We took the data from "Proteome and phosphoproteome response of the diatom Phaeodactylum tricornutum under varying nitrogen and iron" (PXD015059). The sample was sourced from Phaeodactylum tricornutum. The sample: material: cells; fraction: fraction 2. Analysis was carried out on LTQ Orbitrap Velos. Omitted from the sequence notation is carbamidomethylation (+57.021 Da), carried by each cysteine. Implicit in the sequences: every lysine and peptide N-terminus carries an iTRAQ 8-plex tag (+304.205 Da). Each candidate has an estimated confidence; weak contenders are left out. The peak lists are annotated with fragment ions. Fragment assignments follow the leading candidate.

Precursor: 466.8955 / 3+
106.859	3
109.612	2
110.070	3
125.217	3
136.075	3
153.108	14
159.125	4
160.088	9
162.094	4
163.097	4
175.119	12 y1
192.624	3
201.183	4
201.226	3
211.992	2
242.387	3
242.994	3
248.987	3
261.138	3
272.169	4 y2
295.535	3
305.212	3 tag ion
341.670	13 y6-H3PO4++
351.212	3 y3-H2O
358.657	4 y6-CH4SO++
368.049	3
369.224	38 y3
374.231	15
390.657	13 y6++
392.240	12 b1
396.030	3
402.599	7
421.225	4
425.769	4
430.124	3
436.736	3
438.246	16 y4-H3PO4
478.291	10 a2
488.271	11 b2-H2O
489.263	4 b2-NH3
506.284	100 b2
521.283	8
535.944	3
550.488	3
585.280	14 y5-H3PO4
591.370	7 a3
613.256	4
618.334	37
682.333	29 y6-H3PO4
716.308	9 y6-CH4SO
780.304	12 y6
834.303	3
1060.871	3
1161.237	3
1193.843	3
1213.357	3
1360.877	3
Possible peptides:
1) SNLPM(+15.99)S(+79.97)PPR [0.98]
Elemental formula: C49[13C]7H96N16[15N]O20PS
Calculated monoisotopic mass: 1397.6681 Da
Intensity explained: 62%
Cleavages seen: 6 of 8
Observed mass: 1397.665 Da